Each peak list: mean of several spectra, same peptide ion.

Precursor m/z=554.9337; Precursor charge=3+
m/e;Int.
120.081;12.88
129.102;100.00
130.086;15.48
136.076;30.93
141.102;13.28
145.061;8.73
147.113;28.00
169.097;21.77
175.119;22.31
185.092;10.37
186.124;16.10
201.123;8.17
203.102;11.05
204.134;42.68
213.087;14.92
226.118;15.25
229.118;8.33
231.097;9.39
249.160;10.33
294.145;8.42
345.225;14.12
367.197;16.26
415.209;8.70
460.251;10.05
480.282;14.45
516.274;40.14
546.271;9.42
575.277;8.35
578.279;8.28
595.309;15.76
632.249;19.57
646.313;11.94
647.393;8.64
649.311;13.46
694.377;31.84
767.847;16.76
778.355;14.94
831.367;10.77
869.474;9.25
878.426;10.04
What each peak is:
- 175.119: y1
- 345.225: y3
- 516.274: y9²⁺
- 767.847: y14²⁺
- 186.124: b2
- 632.249: b6
- 169.097: b2-NH3
Putative peptide: KGSEDN(deam)C(cam)REVAAAVR
ID confidence: 0.90
Chemical formula: C65H111N23O26S; Species: Escherichia coli; Order not fixed by the main ion series: S3-N6, C7-A12, A13-V14

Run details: Derived from Escherichia coli. Fragmentation technique: HCD.